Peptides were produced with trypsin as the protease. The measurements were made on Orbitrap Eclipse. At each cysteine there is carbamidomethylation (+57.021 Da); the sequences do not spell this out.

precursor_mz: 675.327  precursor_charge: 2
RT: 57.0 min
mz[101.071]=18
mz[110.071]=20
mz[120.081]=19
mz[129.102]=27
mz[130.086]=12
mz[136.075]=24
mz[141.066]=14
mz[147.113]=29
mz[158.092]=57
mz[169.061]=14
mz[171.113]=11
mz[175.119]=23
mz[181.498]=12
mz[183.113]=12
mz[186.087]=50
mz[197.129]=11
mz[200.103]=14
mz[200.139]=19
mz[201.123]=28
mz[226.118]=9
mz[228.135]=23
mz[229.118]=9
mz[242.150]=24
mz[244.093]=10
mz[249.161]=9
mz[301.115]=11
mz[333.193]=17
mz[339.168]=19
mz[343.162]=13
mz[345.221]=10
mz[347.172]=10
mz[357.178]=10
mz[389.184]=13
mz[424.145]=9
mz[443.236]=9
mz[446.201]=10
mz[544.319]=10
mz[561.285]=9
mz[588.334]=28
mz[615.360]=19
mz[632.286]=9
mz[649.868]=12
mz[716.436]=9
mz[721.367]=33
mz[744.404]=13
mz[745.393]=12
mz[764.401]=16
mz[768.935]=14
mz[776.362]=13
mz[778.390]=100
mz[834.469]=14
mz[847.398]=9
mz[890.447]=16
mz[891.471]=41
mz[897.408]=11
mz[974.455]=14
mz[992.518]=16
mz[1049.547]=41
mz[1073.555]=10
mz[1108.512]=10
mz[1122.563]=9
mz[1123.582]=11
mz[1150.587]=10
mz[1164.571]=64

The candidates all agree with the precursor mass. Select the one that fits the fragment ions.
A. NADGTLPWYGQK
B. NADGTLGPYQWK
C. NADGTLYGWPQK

NADGTLGPYQWK, listed as B. Count the b and y ions that match: 8 for A, 10 for B and 8 for C.

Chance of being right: 99%
Fragment matches: [(101.071, "imm(Q)"), (129.102, "y1-H2O"), (130.086, "y1-NH3"), (136.075, "imm(Y)"), (147.113, "y1"), (158.092, "a2"), (169.061, "b2-NH3"), (171.113, "internal LG"), (186.087, "b2"), (244.093, "internal ADG"), (301.115, "b3"), (333.193, "y2"), (389.184, "internal PYQ"), (446.201, "internal GPYQ"), (721.367, "y5"), (778.390, "y6"), (891.471, "y7"), (992.518, "y8"), (1049.547, "y9"), (1164.571, "y10")]